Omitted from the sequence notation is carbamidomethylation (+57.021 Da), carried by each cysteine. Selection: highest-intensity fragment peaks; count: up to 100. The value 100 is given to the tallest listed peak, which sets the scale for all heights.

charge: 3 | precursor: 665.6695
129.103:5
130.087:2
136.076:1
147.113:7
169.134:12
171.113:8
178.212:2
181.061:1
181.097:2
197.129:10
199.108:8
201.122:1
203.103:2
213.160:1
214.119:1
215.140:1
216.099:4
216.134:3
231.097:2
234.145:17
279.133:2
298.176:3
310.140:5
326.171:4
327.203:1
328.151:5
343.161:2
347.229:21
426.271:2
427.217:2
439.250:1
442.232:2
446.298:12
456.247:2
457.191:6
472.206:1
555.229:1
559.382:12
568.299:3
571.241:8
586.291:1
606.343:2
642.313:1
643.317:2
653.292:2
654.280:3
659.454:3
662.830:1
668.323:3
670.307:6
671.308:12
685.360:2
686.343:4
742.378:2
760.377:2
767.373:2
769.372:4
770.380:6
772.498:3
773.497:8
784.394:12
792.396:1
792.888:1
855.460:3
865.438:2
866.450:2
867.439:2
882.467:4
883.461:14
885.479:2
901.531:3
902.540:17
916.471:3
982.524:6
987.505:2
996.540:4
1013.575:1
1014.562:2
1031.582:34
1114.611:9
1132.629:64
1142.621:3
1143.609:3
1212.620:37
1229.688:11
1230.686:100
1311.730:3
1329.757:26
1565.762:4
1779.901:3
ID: SQPVELEPGAAGVSHVFDR
Reliability: highly likely, 90%
Competing matches: none found
PTMs: none
Chemical formula: C87H135N25O29
Error: +0.5 ppm
Matched intensity: 9%
Protein match: Protein son of sevenless (LOC113502709, A0A7E5WIJ9)
Position in protein: 779-797
Species: Trichoplusia ni
Order not fixed by the main ion series: S1-Q2, P3-V4, E5-E7, P8-A10, G12-V13, S14-R19
Identified fragments:
216.099,b2
760.377,y6
792.396,y15++
916.471,y8
987.505,y9
1212.620,y12
1565.762,y15-H2O
1779.901,y17

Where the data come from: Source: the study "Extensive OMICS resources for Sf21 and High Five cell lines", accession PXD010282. The study's record names Spodoptera frugiperda and Trichoplusia ni. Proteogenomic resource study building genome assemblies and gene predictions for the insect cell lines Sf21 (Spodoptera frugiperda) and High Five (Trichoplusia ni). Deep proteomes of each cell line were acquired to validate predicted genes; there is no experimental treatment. Conditions of this sample: strain: High Five; material: cells; extract: tryptic peptides, high pH reversed-phase prefractionated; method: MaxQuant Andromeda peak list, HCD FTMS. Digested with trypsin. Charge deconvolution was applied to those fragments whose charge was readable.